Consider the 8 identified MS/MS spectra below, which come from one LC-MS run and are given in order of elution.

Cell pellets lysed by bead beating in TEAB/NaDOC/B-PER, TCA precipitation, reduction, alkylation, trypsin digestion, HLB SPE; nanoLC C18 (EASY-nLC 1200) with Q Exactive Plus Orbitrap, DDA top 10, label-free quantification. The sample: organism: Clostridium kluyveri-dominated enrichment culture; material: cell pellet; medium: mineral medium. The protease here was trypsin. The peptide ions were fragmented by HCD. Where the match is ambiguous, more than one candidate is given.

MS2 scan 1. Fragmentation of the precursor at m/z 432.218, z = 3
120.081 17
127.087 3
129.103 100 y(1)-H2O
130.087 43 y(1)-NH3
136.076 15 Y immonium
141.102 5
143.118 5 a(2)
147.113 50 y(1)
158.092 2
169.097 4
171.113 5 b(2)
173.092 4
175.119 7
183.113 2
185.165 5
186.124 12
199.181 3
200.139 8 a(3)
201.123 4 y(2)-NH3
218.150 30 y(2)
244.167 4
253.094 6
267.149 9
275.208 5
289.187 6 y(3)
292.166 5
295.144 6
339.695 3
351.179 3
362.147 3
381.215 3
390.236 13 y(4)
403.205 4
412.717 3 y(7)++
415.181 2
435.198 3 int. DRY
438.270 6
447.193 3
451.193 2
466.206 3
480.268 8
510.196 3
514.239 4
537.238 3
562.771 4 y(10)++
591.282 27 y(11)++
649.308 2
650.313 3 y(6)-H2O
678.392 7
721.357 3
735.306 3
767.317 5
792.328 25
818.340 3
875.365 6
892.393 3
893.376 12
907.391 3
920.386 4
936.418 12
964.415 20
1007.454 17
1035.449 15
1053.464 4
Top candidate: IGGQDRYDTAAK, almost certain

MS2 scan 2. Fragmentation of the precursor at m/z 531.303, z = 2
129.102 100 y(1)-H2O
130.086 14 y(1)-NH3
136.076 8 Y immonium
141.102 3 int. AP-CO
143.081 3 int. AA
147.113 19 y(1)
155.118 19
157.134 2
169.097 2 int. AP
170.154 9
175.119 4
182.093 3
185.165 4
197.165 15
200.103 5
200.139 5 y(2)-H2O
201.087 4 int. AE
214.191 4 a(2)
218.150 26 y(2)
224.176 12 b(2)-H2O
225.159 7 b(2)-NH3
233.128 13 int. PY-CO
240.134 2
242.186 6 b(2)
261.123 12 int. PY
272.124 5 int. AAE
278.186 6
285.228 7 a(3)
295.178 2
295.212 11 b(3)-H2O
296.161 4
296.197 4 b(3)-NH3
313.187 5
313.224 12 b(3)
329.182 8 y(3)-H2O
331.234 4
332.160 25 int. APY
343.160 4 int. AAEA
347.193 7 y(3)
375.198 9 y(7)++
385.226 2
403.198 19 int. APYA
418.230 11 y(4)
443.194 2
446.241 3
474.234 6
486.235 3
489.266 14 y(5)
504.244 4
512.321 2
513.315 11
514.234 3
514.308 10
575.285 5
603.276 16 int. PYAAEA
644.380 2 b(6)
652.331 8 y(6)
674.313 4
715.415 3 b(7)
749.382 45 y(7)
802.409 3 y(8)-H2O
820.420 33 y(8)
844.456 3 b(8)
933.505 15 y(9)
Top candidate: KLAPYAAEAK, almost certain

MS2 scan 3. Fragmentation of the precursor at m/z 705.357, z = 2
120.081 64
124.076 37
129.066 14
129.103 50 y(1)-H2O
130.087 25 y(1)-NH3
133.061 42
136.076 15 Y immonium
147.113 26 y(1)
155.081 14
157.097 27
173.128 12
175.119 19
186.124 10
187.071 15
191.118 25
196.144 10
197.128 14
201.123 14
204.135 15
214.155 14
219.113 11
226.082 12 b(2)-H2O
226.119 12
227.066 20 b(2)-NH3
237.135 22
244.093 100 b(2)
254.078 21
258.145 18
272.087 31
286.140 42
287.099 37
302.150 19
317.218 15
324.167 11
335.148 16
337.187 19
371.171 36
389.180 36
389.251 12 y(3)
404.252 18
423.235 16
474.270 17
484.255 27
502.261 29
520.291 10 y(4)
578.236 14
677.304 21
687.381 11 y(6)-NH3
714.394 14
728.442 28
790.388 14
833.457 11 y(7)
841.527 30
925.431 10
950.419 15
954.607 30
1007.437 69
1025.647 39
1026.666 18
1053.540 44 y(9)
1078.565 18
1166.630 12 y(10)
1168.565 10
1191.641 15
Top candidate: DQIGYEALMNKK, almost certain

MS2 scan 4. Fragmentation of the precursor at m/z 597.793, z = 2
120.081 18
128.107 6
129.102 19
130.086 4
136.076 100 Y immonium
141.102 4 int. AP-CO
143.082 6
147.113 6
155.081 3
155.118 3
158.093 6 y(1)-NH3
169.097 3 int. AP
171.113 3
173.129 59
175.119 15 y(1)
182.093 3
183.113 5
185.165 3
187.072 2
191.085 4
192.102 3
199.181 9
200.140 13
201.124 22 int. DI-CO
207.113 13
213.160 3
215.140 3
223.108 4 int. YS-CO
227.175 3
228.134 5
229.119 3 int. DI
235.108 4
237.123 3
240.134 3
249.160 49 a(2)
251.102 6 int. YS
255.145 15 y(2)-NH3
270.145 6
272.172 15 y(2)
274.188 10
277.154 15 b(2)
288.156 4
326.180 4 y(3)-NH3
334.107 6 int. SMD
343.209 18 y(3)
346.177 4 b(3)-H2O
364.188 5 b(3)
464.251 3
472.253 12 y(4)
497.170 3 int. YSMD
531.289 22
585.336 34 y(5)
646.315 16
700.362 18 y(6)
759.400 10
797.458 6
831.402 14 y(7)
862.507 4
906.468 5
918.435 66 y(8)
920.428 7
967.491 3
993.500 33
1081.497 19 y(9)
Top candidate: IYSMDIEAPR, almost certain

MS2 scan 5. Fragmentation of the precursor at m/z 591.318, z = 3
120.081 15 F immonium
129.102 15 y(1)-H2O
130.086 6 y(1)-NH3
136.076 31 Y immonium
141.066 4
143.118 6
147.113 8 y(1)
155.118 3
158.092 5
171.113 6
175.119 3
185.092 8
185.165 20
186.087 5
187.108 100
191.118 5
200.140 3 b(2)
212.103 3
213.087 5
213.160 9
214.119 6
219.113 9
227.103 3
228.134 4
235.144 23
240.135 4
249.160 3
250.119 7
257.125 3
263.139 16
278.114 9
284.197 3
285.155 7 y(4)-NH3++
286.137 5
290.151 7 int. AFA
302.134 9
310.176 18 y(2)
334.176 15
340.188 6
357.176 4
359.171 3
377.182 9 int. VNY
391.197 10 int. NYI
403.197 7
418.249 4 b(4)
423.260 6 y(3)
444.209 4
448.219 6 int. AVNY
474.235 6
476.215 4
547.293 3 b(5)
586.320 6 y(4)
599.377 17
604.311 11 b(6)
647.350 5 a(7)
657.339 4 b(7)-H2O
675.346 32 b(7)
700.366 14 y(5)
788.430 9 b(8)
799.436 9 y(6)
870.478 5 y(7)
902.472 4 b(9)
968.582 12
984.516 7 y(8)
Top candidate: KAFAEGAINAVNYIYK, almost certain

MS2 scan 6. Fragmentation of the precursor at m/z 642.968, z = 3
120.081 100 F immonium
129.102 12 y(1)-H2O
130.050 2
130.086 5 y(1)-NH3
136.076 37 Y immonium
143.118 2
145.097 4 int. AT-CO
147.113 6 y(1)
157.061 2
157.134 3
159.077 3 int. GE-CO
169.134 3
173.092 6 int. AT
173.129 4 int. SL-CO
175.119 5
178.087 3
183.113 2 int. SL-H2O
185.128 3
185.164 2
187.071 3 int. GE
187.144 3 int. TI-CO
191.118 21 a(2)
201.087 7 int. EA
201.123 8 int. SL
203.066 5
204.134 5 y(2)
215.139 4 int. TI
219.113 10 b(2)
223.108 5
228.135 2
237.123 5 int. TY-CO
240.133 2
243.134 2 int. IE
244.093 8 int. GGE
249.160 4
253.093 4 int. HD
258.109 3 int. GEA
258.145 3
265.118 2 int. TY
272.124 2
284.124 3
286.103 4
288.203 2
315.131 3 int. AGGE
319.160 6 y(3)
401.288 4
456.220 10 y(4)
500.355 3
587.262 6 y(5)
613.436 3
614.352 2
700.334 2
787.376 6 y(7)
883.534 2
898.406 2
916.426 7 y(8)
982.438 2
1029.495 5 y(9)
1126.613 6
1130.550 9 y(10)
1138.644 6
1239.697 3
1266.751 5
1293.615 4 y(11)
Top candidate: FAGGEATYTIESLMHDGK, almost certain

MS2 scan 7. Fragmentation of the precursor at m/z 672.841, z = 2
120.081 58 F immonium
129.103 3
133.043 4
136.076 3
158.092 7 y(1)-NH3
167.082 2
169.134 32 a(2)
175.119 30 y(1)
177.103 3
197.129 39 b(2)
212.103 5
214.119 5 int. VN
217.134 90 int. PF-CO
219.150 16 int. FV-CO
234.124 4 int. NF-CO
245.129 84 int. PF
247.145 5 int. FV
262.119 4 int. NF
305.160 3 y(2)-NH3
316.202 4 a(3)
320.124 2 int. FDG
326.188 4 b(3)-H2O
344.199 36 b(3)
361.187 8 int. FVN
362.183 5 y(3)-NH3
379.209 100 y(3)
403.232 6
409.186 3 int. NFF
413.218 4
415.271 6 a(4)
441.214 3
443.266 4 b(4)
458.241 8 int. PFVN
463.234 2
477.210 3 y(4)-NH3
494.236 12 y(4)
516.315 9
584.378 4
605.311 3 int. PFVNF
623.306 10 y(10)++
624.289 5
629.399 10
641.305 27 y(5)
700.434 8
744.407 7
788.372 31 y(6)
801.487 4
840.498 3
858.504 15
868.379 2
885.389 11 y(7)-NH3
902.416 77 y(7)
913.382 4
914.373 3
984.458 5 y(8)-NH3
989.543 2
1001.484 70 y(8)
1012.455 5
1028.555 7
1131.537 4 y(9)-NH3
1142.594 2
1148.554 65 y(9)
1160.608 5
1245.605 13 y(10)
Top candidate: VPFVNFFDGFR, almost certain
Likely also present: KGLATLC(+57.02)IGGGMGTALIVER/3 at m/z 673.04, with 403.23 (y(3)), 516.32 (y(4)), 584.38 (b(6)), 629.40 (y(5)), 700.43 (y(6)), 744.41 (b(7)), 801.49 (y(7)), 858.50 (y(8)), 989.54 (y(9)), 1028.56 (b(11)), 1160.61 (y(12))

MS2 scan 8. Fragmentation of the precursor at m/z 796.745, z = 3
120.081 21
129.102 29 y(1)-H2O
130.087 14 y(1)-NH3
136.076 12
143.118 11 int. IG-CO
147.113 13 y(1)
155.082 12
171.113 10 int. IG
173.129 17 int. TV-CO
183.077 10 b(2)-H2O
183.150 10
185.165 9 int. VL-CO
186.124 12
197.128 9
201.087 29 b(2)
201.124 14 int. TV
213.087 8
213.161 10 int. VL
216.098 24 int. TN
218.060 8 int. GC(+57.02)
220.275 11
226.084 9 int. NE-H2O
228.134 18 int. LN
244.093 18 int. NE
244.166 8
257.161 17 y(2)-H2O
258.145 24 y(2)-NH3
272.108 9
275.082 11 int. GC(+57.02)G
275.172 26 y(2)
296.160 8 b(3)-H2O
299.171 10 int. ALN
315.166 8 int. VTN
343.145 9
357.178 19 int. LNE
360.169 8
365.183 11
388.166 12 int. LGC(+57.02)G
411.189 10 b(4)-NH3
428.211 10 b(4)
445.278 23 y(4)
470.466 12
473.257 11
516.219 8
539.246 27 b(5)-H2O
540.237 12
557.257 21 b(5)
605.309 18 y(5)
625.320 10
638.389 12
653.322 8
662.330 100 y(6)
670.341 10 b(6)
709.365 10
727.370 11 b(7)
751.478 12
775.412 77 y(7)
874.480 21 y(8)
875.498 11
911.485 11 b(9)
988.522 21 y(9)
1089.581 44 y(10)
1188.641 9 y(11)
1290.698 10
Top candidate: EALNEIGIAGMTVTNVLGC(+57.02)GIQK, almost certain